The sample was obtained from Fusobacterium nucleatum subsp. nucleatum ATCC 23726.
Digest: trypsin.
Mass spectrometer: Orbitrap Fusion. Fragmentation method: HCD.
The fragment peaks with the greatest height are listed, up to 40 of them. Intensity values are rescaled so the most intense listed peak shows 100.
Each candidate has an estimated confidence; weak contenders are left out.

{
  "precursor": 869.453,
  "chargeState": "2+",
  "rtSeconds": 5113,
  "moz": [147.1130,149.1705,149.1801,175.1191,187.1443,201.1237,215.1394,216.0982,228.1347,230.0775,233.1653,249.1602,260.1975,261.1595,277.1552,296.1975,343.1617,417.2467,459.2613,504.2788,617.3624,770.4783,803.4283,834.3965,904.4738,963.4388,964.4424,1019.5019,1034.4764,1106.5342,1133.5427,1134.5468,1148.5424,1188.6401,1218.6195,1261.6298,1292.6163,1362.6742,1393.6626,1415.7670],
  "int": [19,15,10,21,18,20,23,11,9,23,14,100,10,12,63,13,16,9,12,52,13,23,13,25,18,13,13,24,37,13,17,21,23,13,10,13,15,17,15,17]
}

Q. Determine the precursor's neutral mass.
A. Computed: 1736.891 Da. Method: (m/z − 1.00728) × 2.

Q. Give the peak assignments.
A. 147.1130 y1+, 417.2467 y4+, 504.2788 y5+, 617.3624 y6+, 803.4283 y8+, 904.4738 y9+, 1019.5019 y10+, 1148.5424 y11+, 1261.6298 y12+, 1362.6742 y13+, 277.1552 b2+, 201.1237 y2-NH3+, 459.2613 b4-H2O+, 249.1602 a2+, 187.1443 TL-CO internal, 215.1394 TL internal, 216.0982 SQ internal

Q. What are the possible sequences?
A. YIVTLEDTGELSQAAK (confident, 99%)
Another precursor seems to contribute: NDITSAVAEGSADISER (2+), giving 175.1191 y1+, 230.0775 b2+, 343.1617 b3+, 834.3965 y8+, 963.4388 y9+, 1034.4764 y10+, 1133.5427 y11+